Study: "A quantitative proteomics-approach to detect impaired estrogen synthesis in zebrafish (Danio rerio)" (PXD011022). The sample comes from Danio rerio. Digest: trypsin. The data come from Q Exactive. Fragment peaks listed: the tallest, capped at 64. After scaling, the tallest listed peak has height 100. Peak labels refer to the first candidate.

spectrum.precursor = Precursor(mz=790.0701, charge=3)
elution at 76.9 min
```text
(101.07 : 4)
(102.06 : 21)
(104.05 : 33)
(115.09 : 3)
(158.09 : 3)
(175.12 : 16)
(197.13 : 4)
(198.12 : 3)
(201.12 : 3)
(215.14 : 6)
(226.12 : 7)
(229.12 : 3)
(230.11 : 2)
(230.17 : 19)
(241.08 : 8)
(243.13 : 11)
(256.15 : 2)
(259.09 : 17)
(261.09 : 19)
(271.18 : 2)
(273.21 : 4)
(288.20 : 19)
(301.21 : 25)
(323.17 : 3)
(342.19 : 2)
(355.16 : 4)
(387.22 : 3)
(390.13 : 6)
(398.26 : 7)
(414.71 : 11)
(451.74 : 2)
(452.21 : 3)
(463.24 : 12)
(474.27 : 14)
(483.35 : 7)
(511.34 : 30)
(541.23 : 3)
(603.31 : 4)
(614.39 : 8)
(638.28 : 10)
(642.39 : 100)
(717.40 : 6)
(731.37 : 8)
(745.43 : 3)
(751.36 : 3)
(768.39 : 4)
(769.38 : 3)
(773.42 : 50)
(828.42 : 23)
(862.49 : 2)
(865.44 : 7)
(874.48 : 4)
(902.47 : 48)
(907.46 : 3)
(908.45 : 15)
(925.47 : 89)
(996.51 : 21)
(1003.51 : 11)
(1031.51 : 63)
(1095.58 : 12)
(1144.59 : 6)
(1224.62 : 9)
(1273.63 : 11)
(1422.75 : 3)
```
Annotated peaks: 101.07 [imm Q]; 102.06 [imm E]; 104.05 [imm M]; 158.09 [y1-NH3]; 175.12 [y1]; 198.12 [int(PQ-CO)]; 201.12 [int(EV-CO)]; 215.14 [int(EI-CO)]; 226.12 [int(PQ)]; 229.12 [int(EV)]; 230.17 [tag ion]; 241.08 [int(EE-H2O)]; 243.13 [int(EI)]; 259.09 [int(EE)]; 261.09 [int(ME)]; 271.18 [y2-NH3]; 273.21 [a1]; 288.20 [y2]; 301.21 [b1]; 323.17 [int(PPQ)]; 342.19 [int(PLM)]; 355.16 [int(PQE)]; 390.13 [int(MEE)]; 398.26 [b2]; 414.71 [y7++]; 452.21 [int(PPQE)]; 463.24 [y8++]; 474.27 [y4]; 483.35 [a3]; 511.34 [b3]; 541.23 [int(PQEGE)]; 603.31 [y5]; 614.39 [a4]; 638.28 [int(PPQEGE)]; 642.39 [b4]; 731.37 [y6]; 745.43 [a5]; 773.42 [b5]; 828.42 [y7]; 874.48 [a6]; 902.47 [b6]; 907.46 [y8-H2O]; 908.45 [y8-NH3]; 925.47 [y8]; 996.51 [y9]; 1003.51 [a7]; 1031.51 [b7]; 1095.58 [y10]; 1144.59 [b8]; 1224.62 [y11]; 1273.63 [b9]
ID: (tmt)-APLMMEEIEVAPPQEGEIR (near certain)
Monoisotopic mass: 2367.2017 Da
Mass error: -5.6 ppm
Backbone bonds with an ion: 17 of 18
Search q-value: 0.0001
Source protein: Alcohol dehydrogenase 8a (adh8a, Q6P0S5)
Position in protein: 20-38
Neutral mass: 2367.188 Da
Residues whose order the peaks leave open: G16-E17